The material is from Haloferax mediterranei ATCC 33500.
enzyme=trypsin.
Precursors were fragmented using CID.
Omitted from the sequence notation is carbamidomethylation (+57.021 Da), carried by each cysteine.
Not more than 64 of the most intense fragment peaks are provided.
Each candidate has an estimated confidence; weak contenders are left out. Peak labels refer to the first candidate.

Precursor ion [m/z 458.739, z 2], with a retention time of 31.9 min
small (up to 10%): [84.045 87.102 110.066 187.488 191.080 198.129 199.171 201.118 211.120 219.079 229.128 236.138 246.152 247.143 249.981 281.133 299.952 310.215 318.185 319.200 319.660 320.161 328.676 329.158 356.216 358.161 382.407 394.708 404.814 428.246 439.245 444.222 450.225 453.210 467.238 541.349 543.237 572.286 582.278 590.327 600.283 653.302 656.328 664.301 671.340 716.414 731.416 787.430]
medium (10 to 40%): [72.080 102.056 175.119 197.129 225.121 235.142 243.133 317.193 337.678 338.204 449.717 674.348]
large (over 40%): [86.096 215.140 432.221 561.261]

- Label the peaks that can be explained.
  84.045 -> immonium E-H2O, 86.096 -> immonium L/I, 102.056 -> a1, 175.119 -> y1, 215.140 -> a2, 225.121 -> b2-H2O, 229.128 -> y2-NH3, 243.133 -> b2, 246.152 -> y2, 281.133 -> y5^2, 317.193 -> y3, 328.676 -> y6-H2O^2, 329.158 -> y6-NH3^2, 337.678 -> y6^2, 338.204 -> b3-H2O, 356.216 -> b3, 358.161 -> internal LED, 432.221 -> y4, 450.225 -> p-NH3^2, 561.261 -> y5, 582.278 -> b5-H2O, 600.283 -> b5, 653.302 -> b6-H2O, 656.328 -> y6-H2O, 674.348 -> y6, 787.430 -> y7

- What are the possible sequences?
  ELLEDAAR 99%

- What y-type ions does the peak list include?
  y1, y2, y3, y4, y5, y6 and y7.

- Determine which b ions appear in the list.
  b2, b3 and b5.

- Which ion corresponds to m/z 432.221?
  Peak m/z 432.221 -> y4: the last 4 residues (DAAR), charge 1+.

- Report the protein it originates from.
  DNA-binding protein (HFX_0195, I3R126), residues 33 to 40.